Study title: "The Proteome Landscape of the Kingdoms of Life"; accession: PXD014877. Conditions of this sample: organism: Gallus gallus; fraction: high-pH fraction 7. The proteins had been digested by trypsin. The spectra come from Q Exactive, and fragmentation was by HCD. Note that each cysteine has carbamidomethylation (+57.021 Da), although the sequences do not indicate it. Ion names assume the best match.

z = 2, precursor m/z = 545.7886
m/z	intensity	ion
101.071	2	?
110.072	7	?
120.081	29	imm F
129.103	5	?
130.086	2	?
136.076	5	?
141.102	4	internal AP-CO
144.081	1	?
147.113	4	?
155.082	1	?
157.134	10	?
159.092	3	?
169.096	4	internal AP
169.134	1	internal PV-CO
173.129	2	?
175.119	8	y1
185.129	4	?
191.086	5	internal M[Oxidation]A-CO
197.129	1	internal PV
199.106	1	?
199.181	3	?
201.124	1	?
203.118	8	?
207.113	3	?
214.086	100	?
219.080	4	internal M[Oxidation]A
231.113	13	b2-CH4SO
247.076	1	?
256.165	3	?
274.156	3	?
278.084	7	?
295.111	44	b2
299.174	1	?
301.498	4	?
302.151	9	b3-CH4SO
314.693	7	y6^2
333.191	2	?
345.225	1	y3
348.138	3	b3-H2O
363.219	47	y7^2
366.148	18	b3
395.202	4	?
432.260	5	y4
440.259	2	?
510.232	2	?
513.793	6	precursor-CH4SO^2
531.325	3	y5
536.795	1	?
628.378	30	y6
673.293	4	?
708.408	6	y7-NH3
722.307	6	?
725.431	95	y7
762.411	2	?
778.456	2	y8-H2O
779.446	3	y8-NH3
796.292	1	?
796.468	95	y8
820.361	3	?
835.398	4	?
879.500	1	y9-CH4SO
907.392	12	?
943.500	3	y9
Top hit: FM[Oxidation]APPVSGLR (99%)
Modified residues: oxidation on M2
Calculated monoisotopic mass: 1089.5641 Da
Mass error: -1.3 ppm
Backbone bonds with an ion: 8 of 9
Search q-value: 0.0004